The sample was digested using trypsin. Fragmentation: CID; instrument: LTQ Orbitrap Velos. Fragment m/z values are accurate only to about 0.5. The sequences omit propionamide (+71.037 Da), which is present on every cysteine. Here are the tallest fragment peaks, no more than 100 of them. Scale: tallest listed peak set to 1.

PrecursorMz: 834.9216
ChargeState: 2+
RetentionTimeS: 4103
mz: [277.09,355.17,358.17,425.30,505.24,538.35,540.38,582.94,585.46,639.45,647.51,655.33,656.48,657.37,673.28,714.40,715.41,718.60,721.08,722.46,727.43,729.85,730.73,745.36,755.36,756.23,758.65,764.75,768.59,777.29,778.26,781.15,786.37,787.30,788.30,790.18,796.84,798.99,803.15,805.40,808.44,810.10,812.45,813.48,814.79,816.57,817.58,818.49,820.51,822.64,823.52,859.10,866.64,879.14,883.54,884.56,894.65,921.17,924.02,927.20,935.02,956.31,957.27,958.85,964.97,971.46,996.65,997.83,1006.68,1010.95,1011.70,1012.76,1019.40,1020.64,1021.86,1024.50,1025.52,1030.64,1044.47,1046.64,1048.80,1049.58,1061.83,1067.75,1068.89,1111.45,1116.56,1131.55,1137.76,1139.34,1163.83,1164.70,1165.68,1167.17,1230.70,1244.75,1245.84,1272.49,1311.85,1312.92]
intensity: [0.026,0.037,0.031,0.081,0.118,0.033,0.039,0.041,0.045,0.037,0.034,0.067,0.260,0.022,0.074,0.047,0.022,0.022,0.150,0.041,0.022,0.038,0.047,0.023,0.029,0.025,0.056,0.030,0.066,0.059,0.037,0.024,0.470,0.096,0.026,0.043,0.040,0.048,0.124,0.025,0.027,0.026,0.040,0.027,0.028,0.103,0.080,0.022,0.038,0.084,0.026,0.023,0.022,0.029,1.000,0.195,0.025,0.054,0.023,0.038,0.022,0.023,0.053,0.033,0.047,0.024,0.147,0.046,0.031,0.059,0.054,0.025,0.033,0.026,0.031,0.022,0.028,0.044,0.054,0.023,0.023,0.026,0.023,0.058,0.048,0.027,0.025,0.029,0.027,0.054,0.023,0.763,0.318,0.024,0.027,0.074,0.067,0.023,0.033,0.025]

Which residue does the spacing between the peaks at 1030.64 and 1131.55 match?
A gap of 100.91 fits threonine (T), residue mass 101.05.

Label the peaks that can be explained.
425.30 is y3 +YSR, 538.35 is y4 +I, 639.45 is y5 +T, 883.54 is y7 +PF, 996.65 is y8 +L, 1067.75 is y9 +A, 1164.70 is y10 +P, 1311.85 is y11 +M[Oxidation], 656.48 is y11++, 721.08 is y12++ +E, 358.17 is b3 +DIE, 505.24 is b4 +M[Oxidation], 673.28 is b6 +PA, 1030.64 is b9 +LPF, 1131.55 is b10 +T, 1244.75 is b11 +I, 655.33 is b6-H2O, 786.37 is y6 or b7, 884.56 is y7 13C, 997.83 is y8 13C, 1068.89 is y9 13C, 1165.68 is y10 13C, 1245.84 is b11 13C, 1312.92 is y11 13C

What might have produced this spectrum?
DIEM[Oxidation]PALPFTIYSR
Estimated probability: 99%

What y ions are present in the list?
y3, y4, y5, y7, y8, y9, y10, y11 and y12.